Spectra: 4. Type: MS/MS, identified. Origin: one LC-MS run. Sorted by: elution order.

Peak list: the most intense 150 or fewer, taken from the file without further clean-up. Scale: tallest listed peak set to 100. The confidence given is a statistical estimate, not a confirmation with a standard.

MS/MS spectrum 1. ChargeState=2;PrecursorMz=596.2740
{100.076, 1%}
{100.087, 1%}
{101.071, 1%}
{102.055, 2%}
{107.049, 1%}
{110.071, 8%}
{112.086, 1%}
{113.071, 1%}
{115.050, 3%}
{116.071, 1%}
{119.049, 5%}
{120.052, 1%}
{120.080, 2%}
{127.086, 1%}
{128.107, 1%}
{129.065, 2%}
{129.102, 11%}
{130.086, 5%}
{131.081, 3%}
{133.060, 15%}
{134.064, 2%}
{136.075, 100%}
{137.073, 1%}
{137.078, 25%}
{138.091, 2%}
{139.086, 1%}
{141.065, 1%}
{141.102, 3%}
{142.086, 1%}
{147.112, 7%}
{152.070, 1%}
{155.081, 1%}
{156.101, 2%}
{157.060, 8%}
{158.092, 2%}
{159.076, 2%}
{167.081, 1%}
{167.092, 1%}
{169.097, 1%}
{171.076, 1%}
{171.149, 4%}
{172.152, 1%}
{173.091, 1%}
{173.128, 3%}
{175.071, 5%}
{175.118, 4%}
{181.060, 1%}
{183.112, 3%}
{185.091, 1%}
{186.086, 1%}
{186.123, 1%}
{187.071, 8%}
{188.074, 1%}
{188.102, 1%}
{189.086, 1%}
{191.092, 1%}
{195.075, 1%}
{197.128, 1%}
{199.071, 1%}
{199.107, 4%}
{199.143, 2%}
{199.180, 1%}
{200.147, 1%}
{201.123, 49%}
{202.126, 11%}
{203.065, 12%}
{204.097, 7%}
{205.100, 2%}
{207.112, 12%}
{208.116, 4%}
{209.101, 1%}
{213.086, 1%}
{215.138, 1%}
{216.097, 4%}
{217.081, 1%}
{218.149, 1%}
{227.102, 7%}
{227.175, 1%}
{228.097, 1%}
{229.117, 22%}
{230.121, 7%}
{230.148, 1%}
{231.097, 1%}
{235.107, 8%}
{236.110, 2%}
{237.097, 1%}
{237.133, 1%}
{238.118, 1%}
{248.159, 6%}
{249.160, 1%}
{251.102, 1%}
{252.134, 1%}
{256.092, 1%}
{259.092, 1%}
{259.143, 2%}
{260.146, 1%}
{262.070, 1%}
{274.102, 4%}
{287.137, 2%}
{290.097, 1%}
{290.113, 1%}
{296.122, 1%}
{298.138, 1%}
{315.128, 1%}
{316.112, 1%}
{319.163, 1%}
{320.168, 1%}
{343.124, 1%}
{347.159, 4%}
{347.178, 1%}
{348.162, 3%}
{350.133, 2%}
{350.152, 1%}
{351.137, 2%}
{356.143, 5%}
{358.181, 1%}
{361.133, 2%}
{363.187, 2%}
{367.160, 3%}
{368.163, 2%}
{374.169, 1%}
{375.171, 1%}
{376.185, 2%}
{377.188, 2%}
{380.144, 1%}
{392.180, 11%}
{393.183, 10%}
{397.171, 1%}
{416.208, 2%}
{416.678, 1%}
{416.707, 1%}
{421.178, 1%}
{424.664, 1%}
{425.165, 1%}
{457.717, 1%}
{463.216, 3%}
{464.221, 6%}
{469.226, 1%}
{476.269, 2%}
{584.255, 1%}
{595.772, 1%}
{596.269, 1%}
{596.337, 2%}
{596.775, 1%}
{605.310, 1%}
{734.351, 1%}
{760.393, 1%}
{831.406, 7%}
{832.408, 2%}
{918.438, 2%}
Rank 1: SDASPEEIDTK, probability 0.90
Peaks accounted for:
- immonium E, 102.055
- y(1)-H2O, 129.102
- y(1)-NH3, 130.086
- y(1), 147.112
- a(2), 175.071
- b(2), 203.065
- y(2)-H2O, 230.148
- y(2), 248.159
- y(2) iso1, 249.160
- b(3)-H2O, 256.092
- b(3), 274.102
- b(4)-H2O, 343.124
- b(4), 361.133
- y(3), 363.187
- y(7)(2+), 416.208
- y(7)(2+) iso1, 416.707
- y(4), 476.269
- precursor(2+), 596.269
- precursor(2+) iso1, 596.775
- y(5), 605.310
- y(6), 734.351
- y(7), 831.406
- y(7) iso1, 832.408
- y(8), 918.438

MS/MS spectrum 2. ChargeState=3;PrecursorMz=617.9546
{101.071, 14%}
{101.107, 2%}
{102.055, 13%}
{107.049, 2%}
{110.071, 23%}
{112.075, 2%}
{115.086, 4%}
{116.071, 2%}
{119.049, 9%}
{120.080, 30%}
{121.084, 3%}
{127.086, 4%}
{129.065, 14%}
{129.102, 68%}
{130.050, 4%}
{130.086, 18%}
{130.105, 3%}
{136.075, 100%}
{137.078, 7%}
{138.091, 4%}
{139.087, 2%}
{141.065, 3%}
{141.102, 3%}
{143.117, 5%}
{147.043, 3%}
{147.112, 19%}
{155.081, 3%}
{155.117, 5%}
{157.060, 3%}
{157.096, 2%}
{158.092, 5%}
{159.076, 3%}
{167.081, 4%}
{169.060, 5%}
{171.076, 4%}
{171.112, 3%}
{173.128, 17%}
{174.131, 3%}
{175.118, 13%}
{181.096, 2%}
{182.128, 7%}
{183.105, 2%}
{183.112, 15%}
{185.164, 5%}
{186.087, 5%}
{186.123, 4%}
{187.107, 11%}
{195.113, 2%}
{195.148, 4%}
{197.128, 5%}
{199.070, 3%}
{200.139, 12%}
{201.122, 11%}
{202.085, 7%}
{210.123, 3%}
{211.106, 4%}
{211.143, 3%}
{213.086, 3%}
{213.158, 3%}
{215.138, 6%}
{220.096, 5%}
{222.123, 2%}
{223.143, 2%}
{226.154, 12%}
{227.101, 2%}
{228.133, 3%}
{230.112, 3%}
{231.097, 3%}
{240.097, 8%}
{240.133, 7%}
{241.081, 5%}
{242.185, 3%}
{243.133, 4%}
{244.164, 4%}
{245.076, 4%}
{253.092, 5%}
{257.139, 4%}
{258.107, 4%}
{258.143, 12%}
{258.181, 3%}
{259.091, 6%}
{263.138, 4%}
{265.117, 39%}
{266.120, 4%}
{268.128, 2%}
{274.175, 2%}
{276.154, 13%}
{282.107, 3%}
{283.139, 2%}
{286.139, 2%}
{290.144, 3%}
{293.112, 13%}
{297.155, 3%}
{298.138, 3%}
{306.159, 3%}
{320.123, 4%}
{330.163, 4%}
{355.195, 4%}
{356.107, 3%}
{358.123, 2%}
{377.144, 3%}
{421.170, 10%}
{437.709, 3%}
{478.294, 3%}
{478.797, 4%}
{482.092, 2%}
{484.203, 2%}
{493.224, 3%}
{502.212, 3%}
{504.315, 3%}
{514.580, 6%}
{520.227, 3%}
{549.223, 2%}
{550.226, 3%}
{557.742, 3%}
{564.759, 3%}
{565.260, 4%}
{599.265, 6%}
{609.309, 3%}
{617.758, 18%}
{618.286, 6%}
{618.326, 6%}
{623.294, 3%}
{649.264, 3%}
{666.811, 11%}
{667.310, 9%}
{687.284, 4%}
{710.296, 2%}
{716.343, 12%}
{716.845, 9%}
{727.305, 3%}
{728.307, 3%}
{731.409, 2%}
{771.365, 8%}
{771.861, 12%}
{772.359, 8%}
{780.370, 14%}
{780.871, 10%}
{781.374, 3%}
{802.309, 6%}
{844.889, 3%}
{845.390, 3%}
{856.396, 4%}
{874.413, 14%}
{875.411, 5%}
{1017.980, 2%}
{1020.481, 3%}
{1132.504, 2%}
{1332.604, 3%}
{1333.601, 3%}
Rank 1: YEQVSLEEPKEEDEK, probability 0.99
Peaks accounted for:
- immonium Q, 101.071
- immonium K, 101.107
- immonium E, 102.055
- y(1)-H2O, 129.102
- y(1)-NH3, 130.086
- y(1)-H2O iso1, 130.105
- immonium Y, 136.075
- immonium Y iso1, 137.078
- y(1), 147.112
- y(2)-H2O, 258.143
- a(2), 265.117
- a(2) iso1, 266.120
- y(2), 276.154
- b(2), 293.112
- int(SLE), 330.163
- int(EPK), 355.195
- b(3), 421.170
- y(7)(2+), 437.709
- y(8)-H2O(2+), 493.224
- y(4)-H2O, 502.212
- y(4), 520.227
- y(9)-H2O(2+), 557.742
- int(PKEED), 599.265
- y(10)(2+), 623.294
- y(5), 649.264
- b(11)(2+), 666.811
- b(11)(2+) iso1, 667.310
- y(12)(2+), 716.343
- y(12)(2+) iso1, 716.845
- int(PKEEDE), 728.307
- y(13)-H2O(2+), 771.365
- y(13)-NH3(2+), 771.861
- y(13)-NH3(2+) iso1, 772.359
- y(13)(2+), 780.370
- y(13)(2+) iso1, 780.871
- y(13)(2+) iso2, 781.374
- y(14)(2+), 844.889
- y(14)(2+) iso1, 845.390
- y(7)-H2O, 856.396
- y(7), 874.413
- y(7) iso1, 875.411
- y(9), 1132.504

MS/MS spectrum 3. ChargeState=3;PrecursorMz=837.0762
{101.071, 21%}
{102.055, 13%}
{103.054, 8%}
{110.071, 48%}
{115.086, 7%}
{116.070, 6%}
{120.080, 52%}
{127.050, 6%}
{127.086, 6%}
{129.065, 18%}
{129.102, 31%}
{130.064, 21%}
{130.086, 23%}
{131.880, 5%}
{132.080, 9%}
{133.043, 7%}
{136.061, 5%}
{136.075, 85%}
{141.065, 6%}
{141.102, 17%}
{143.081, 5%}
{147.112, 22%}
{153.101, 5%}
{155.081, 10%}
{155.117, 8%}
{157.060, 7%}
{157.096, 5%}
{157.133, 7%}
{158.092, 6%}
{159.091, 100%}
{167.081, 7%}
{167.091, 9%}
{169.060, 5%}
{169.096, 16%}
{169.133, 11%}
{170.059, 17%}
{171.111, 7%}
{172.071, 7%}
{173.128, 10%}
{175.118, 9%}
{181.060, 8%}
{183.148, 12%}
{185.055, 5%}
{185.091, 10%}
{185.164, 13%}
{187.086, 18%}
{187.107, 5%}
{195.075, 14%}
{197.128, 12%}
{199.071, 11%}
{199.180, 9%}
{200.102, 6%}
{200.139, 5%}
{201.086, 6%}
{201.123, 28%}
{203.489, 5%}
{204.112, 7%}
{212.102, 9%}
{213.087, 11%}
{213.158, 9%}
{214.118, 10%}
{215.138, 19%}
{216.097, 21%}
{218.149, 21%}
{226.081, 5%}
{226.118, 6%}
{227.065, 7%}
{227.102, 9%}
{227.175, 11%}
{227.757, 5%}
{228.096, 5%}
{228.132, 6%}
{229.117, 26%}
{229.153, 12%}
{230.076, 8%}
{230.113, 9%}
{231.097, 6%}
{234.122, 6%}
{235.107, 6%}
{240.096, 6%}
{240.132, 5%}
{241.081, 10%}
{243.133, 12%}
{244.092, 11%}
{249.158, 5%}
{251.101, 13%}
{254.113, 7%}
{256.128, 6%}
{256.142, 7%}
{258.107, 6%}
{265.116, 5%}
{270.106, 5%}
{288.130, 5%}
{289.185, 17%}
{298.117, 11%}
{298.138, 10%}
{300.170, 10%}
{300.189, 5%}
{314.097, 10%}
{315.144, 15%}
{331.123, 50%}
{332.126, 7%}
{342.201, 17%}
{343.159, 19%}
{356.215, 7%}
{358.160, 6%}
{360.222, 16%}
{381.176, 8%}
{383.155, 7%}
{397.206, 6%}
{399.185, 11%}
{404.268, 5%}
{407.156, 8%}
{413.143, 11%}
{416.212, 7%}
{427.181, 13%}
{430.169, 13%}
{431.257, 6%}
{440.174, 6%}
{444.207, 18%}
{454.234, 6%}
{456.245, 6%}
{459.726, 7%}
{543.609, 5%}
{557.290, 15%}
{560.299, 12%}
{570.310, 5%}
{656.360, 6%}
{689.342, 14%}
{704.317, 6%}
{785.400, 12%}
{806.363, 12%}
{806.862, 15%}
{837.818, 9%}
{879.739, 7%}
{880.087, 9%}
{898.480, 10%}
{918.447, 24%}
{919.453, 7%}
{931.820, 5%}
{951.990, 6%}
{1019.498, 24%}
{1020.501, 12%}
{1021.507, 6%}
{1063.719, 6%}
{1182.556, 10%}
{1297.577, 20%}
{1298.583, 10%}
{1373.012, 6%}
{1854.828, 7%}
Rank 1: TNDLLVEIWQDYTTQEEAAAAK, probability 0.99
Peaks accounted for:
- immonium Q, 101.071
- immonium E, 102.055
- int(AA-CO), 115.086
- y(1)-H2O, 129.102
- y(1)-NH3, 130.086
- immonium Y, 136.075
- int(AA), 143.081
- y(1), 147.112
- immonium W, 159.091
- int(LV-CO), 185.164
- b(2)-NH3, 199.071
- int(LL-CO), 199.180
- y(2)-H2O, 200.139
- int(EA), 201.086
- y(2)-NH3, 201.123
- int(TQ-H2O), 212.102
- int(LV), 213.158
- int(AAA), 214.118
- int(EI-CO), 215.138
- b(2), 216.097
- y(2), 218.149
- int(LL), 227.175
- int(DL), 229.117
- int(ND), 230.076
- int(TQ), 230.113
- int(QE-H2O), 240.096
- int(EI), 243.133
- int(QD), 244.092
- int(QE), 258.107
- int(YT), 265.116
- y(3), 289.185
- int(IW), 300.170
- b(3)-NH3, 314.097
- int(WQ), 315.144
- b(3), 331.123
- b(3) iso1, 332.126
- int(DLL), 342.201
- int(NDL), 343.159
- y(4), 360.222
- int(QDY), 407.156
- a(4), 416.212
- b(4)-NH3, 427.181
- int(WQD), 430.169
- y(5), 431.257
- b(4), 444.207
- int(NDLL), 456.245
- y(9)(2+), 459.726
- b(5), 557.290
- y(6), 560.299
- b(6), 656.360
- y(7), 689.342
- y(13)-H2O(2+), 704.317
- b(7), 785.400
- y(14)(2+), 806.363
- y(14)(2+) iso1, 806.862
- b(8), 898.480
- y(9), 918.447
- y(9) iso1, 919.453
- y(10), 1019.498
- y(10) iso1, 1020.501
- y(10) iso2, 1021.507
- y(11), 1182.556
- y(12), 1297.577
- y(12) iso1, 1298.583

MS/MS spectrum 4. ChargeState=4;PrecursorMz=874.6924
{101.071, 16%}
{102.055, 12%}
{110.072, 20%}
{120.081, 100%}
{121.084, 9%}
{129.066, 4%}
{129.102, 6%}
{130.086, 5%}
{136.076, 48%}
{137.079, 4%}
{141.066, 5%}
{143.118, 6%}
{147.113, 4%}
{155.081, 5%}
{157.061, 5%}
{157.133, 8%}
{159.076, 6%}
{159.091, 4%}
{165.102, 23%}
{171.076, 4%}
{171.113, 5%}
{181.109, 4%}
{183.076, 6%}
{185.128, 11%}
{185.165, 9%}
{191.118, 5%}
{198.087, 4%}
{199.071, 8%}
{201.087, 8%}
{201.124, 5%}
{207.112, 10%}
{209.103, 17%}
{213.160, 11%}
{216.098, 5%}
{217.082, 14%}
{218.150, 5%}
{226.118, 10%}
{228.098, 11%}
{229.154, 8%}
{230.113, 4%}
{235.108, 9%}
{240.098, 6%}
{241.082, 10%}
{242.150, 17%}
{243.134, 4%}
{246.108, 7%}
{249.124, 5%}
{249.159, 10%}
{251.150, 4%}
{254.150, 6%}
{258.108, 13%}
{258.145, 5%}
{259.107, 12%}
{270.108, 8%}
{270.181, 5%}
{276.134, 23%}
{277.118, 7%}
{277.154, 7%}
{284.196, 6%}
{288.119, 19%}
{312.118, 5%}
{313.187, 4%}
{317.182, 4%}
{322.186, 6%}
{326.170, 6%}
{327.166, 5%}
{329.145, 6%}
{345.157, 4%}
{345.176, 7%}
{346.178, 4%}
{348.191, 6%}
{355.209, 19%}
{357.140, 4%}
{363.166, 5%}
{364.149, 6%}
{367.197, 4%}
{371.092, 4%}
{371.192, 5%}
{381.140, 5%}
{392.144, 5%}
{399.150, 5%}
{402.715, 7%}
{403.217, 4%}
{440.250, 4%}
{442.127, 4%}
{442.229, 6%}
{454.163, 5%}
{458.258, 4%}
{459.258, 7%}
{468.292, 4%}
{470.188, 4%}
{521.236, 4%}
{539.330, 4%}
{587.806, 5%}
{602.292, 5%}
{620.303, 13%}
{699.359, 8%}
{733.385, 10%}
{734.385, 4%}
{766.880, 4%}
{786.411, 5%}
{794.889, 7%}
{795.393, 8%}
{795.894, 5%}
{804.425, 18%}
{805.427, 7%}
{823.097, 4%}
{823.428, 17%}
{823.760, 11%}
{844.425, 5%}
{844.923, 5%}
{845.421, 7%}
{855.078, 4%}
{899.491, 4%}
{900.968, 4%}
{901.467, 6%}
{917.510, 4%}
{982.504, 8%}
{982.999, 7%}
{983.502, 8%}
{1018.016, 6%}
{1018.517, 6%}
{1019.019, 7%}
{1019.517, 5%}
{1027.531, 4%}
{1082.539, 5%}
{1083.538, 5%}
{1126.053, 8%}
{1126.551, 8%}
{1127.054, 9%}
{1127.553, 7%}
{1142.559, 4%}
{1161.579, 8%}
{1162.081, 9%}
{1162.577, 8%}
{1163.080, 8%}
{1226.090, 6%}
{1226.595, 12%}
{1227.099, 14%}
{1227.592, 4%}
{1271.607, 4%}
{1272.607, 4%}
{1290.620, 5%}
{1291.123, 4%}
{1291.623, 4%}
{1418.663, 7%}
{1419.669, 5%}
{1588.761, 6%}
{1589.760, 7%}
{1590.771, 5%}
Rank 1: FQSSAVLALQEASEAYLVGLFEDTNLC[Carbamidomethyl]AIHAK, probability 0.99
Peaks accounted for:
- immonium Q, 101.071
- immonium E, 102.055
- immonium H, 110.072
- immonium F, 120.081
- immonium F iso1, 121.084
- y(1)-H2O, 129.102
- y(1)-NH3, 130.086
- immonium Y, 136.076
- immonium Y iso1, 137.079
- y(1), 147.113
- y(2)-NH3, 201.124
- y(2), 218.150
- int(SSA-H2O), 228.098
- int(SSA), 246.108
- int(SAV), 258.145
- b(2)-NH3, 259.107
- int(EAS-H2O), 270.108
- int(LVG), 270.181
- b(2), 276.134
- int(AVL), 284.196
- int(EAS), 288.119
- int(ALQ), 313.187
- int(AIH), 322.186
- int(QEA), 329.145
- b(3)-H2O, 345.157
- int(SSAV), 345.176
- int(AYL), 348.191
- y(3), 355.209
- b(3), 363.166
- int(EAY), 364.149
- int(LQE), 371.192
- int(FED), 392.144
- int(ALQE), 442.229
- y(4), 468.292
- b(5), 521.236
- y(5), 539.330
- b(6)-H2O, 602.292
- b(6), 620.303
- y(6), 699.359
- b(7), 733.385
- b(7) iso1, 734.385
- b(8)-H2O, 786.411
- y(14)(2+), 794.889
- y(14)(2+) iso1, 795.393
- y(14)(2+) iso2, 795.894
- b(8), 804.425
- b(8) iso1, 805.427
- y(15)(2+), 844.425
- y(15)(2+) iso1, 844.923
- y(15)(2+) iso2, 845.421
- b(9)-H2O, 899.491
- y(16)(2+), 900.968
- y(16)(2+) iso1, 901.467
- b(9), 917.510
- y(17)(2+), 982.504
- y(17)(2+) iso1, 982.999
- y(17)(2+) iso2, 983.502
- y(18)(2+), 1018.016
- y(18)(2+) iso1, 1018.517
- y(18)(2+) iso2, 1019.019
- y(18)(2+) iso3, 1019.517
- y(9), 1027.531
- y(19)(2+), 1082.539
- y(20)(2+), 1126.053
- y(20)(2+) iso1, 1126.551
- y(20)(2+) iso2, 1127.054
- y(20)(2+) iso3, 1127.553
- y(10), 1142.559
- y(21)(2+), 1161.579
- y(21)(2+) iso1, 1162.081
- y(21)(2+) iso2, 1162.577
- y(21)(2+) iso3, 1163.080
- y(22)(2+), 1226.090
- y(22)(2+) iso1, 1226.595
- y(22)(2+) iso2, 1227.099
- y(22)(2+) iso3, 1227.592
- y(11), 1271.607
- y(11) iso1, 1272.607
- y(12), 1418.663
- y(12) iso1, 1419.669
- y(14), 1588.761
- y(14) iso1, 1589.760
- y(14) iso2, 1590.771

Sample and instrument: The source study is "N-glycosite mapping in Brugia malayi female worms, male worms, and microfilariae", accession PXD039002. The sample under study is from Brugia malayi. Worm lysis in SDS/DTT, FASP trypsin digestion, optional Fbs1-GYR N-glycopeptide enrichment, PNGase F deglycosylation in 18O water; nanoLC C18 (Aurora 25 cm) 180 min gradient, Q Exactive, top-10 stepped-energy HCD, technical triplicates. The peptides come from proteins digested with trypsin. Spectra were acquired by HCD fragmentation; the instrument was Q Exactive.